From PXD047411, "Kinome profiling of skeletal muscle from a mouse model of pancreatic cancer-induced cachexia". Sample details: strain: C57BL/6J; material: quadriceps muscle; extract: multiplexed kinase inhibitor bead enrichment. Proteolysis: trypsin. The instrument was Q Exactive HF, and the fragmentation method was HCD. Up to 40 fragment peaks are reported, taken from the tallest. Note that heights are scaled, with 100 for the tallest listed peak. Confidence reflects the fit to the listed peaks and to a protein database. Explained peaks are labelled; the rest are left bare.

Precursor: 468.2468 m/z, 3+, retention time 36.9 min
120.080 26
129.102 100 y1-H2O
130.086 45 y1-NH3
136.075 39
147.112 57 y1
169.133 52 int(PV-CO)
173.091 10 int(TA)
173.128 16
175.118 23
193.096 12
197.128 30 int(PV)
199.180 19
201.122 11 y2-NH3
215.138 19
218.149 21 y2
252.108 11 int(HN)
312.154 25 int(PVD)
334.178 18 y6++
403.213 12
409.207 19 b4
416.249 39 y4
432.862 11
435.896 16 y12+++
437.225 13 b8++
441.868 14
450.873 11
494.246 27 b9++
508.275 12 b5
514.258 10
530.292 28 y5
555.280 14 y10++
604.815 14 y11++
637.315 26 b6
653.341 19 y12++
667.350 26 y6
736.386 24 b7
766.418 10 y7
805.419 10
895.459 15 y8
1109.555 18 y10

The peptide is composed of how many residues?
It has 13 residues.

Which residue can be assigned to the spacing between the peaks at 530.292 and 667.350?
The residue mass of histidine (H) is 137.059, which matches the gap of 137.058.

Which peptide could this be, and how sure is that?
* PPVDVEVHNPTAK, 0.99